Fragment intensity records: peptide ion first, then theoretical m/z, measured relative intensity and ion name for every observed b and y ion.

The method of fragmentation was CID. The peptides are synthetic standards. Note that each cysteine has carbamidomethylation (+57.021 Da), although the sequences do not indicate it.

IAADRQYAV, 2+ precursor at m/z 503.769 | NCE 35
185.128|11 <b2>
189.123|12 <y2>
256.166|3 <b3>
352.187|5 <y3>
371.193|4 <b4>
409.711|33 <b7++>
411.709|8 <y7++>
445.230|100 <b8++>
447.227|15 <y8++>
480.245|11 <y4>
527.294|3 <b5>
636.346|6 <y5>
655.352|14 <b6>
751.373|10 <y6>
818.416|41 <b7>
822.410|54 <y7>
889.453|28 <b8>
893.448|10 <y8>

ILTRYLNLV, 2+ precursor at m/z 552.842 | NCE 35
227.175|15 <b2>
231.170|17 <y2>
242.666|12 <b4++>
328.223|4 <b3>
345.213|17 <y3>
380.739|3 <b6++>
437.761|50 <b7++>
439.758|4 <y7++>
458.297|6 <y4>
484.324|11 <b4>
494.303|100 <b8++>
496.300|7 <y8++>
621.361|6 <y5>
647.388|10 <b5>
760.472|72 <b6>
777.462|4 <y6>
874.515|86 <b7>
878.509|60 <y7>
987.599|19 <b8>
991.594|4 <y8>

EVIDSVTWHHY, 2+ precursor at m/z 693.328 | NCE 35
229.118|19 <b2>
319.140|25 <y2>
342.202|4 <b3>
421.701|3 <y6++>
456.199|31 <y3>
457.229|18 <b4>
522.730|14 <y8++>
534.261|3 <b9++>
544.261|6 <b5>
579.272|60 <y9++>
602.791|22 <b10++>
628.807|8 <y10++>
642.278|34 <y4>
643.330|19 <b6>
743.326|100 <y5>
744.377|50 <b7>
842.394|26 <y6>
929.426|52 <y7>
930.457|34 <b8>
1044.453|52 <y8>
1067.516|8 <b9>
1157.537|23 <y9>
1204.575|2 <b10>

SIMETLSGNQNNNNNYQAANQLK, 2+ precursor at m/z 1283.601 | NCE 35
388.255|4 <y3>
461.206|3 <b4>
502.298|52 <y4>
562.254|4 <b5>
573.336|61 <y5>
639.315|14 <y11++>
644.373|94 <y6>
675.338|10 <b6>
762.370|12 <b7>
772.431|67 <y7>
817.388|1 <y14++>
819.392|3 <b8>
874.409|5 <y15++>
902.920|7 <y16++>
933.435|16 <b9>
935.495|79 <y8>
946.436|18 <y17++>
1002.978|28 <y18++>
1049.537|71 <y9>
1053.502|47 <y19++>
1061.493|45 <b10>
1118.023|30 <y20++>
1163.580|62 <y10>
1175.536|26 <b11>
1183.543|54 <y21++>
1240.085|17 <y22++>
1289.579|3 <b12>
1391.666|77 <y12>
1403.622|20 <b13>
1505.709|100 <y13>
1517.665|20 <b14>
1631.708|24 <b15>
1633.768|49 <y14>
1747.811|33 <y15>
1794.771|32 <b16>
1804.832|81 <y16>
1891.864|91 <y17>
1922.830|31 <b17>
1993.867|20 <b18>

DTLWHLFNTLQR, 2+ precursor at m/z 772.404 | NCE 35
330.166|12 <b3>
383.698|4 <b6++>
416.262|10 <y3>
446.256|4 <y7++>
514.785|38 <y8++>
516.245|15 <b4>
517.309|17 <y4>
564.777|4 <b9++>
607.825|38 <y9++>
621.319|6 <b10++>
631.352|38 <y5>
653.304|42 <b5>
664.367|13 <y10++>
685.349|8 <b11++>
714.891|92 <y11++>
766.388|33 <b6>
778.421|46 <y6>
891.505|79 <y7>
913.457|21 <b7>
1027.500|12 <b8>
1028.564|100 <y8>
1128.547|4 <b9>
1214.643|15 <y9>
1369.690|12 <b11>

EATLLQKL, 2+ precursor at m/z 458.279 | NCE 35
132.102|4 <y1>
201.087|4 <b2>
260.197|69 <y2>
302.135|4 <b3>
307.715|1 <y5++>
358.239|24 <y6++>
388.255|100 <y3>
392.732|12 <b7++>
393.758|2 <y7++>
415.219|4 <b4>
501.340|93 <y4>
528.303|4 <b5>
614.424|17 <y5>
656.361|11 <b6>
715.471|20 <y6>
784.456|13 <b7>

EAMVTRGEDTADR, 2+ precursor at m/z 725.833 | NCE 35
290.146|2 <y2>
332.127|2 <b3>
344.676|2 <b6++>
361.183|2 <y3>
382.164|2 <y7++>
431.196|1 <b4>
460.215|1 <y8++>
462.231|100 <y4>
510.739|4 <y9++>
532.244|1 <b5>
545.745|2 <b10++>
560.273|4 <y10++>
577.258|15 <y5>
581.264|2 <b11++>
625.793|3 <y11++>
638.777|3 <b12++>
661.312|33 <y12++>
688.345|8 <b6>
706.300|2 <y6>
745.366|2 <b7>
763.322|18 <y7>
874.409|15 <b8>
919.423|1 <y8>
989.436|98 <b9>
1020.470|1 <y9>
1090.483|3 <b10>
1161.521|2 <b11>
1276.547|38 <b12>

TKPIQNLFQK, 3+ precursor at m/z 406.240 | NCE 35
147.113|5 <y1>
211.624|3 <y3++>
230.150|16 <b2>
268.166|5 <y4++>
275.171|6 <y2>
284.676|48 <b5++>
325.187|8 <y5++>
341.698|14 <b6++>
389.216|33 <y6++>
398.240|38 <b7++>
422.240|83 <y3>
440.287|4 <b4>
471.774|2 <b8++>
494.285|100 <y8++>
535.324|22 <y4>
558.332|7 <y9++>
568.345|6 <b5>
649.367|53 <y5>
682.388|7 <b6>
777.425|1 <y6>

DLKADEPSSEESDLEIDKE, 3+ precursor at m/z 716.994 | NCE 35
214.629|2 <b4++>
229.118|1 <b2>
276.155|9 <y2>
357.213|5 <b3>
373.700|4 <y6++>
385.190|2 <b7++>
391.182|12 <y3>
428.250|3 <b4>
472.222|2 <b9++>
474.730|3 <y8++>
504.266|16 <y4>
536.743|11 <b10++>
539.251|4 <y9++>
543.277|8 <b5>
601.265|16 <b11++>
603.772|6 <y10++>
633.309|14 <y5>
644.781|16 <b12++>
647.288|11 <y11++>
672.320|38 <b6>
690.804|14 <y12++>
702.294|27 <b13++>
739.331|13 <y13++>
746.393|13 <y6>
758.836|10 <b14++>
769.373|7 <b7>
803.852|8 <y14++>
823.357|26 <b15++>
856.405|7 <b8>
861.420|10 <y7>
879.899|46 <b16++>
896.884|5 <y16++>
937.413|48 <b17++>
943.437|17 <b9>
948.452|13 <y8>
960.931|11 <y17++>
1001.460|100 <b18++>
1072.479|3 <b10>
1077.495|7 <y9>
1206.537|1 <y10>

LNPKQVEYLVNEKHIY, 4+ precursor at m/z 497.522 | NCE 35
228.134|5 <b2>
581.341|2 <b5>
587.317|100 <y14+++>
589.814|3 <y9++>
625.332|6 <y15+++>
654.335|4 <y10++>
767.899|1 <y12++>

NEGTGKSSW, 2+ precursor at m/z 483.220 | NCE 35
205.097|10 <y1>
244.093|43 <b2>
292.129|3 <y2>
301.114|6 <b3>
379.161|3 <y3>
402.162|18 <b4>
426.198|3 <y8++>
507.256|2 <y4>
564.278|30 <y5>
587.278|3 <b6>
665.325|13 <y6>
674.310|3 <b7>
722.347|100 <y7>
761.342|15 <b8>

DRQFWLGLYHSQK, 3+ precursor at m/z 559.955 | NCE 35
250.135|4 <y4++>
272.135|9 <b2>
274.135|1 <b4++>
275.171|2 <y2>
331.666|14 <y5++>
362.203|26 <y3>
367.174|29 <b5++>
388.208|16 <y6++>
400.194|9 <b3>
416.719|44 <y7++>
423.716|14 <b6++>
452.227|18 <b7++>
473.261|25 <y8++>
499.262|34 <y4>
508.769|18 <b8++>
547.262|39 <b4>
590.301|3 <b9++>
639.835|3 <y10++>
658.830|12 <b10++>
662.326|60 <y5>
702.346|8 <b11++>
733.342|56 <b5>
766.376|27 <b12++>
775.410|33 <y6>
781.915|2 <y12++>
832.431|100 <y7>
846.426|23 <b6>
903.447|29 <b7>
945.515|16 <y8>
1016.531|13 <b8>
1179.595|5 <b9>

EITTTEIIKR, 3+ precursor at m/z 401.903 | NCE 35
175.119|3 <y1>
243.134|2 <b2>
265.195|3 <y4++>
329.716|17 <y5++>
380.240|60 <y6++>
416.298|1 <y3>
430.764|83 <y7++>
481.287|100 <y8++>
529.382|1 <y4>

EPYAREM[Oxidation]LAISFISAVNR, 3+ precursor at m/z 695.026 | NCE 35
273.653|1 <y5++>
289.162|9 <y2>
330.195|4 <y6++>
373.677|2 <b6++>
388.230|35 <y3>
390.166|3 <b3>
403.730|2 <y7++>
447.246|9 <y8++>
459.267|47 <y4>
461.203|3 <b4>
503.788|7 <y9++>
539.306|12 <y10++>
546.299|100 <y5>
595.848|26 <y11++>
617.304|5 <b5>
639.313|20 <b11++>
659.383|74 <y6>
669.366|5 <y12++>
712.848|9 <b12++>
733.887|1 <y13++>
746.347|2 <b6>
769.390|27 <b13++>
806.452|36 <y7>
811.938|3 <y14++>
812.906|21 <b14++>
847.456|1 <y15++>
848.424|15 <b15++>
893.484|45 <y8>
897.958|15 <b16++>
928.988|6 <y16++>
954.980|2 <b17++>
977.514|1 <y17++>
1006.568|17 <y9>
1077.605|4 <y10>
1190.689|3 <y11>
1424.688|1 <b12>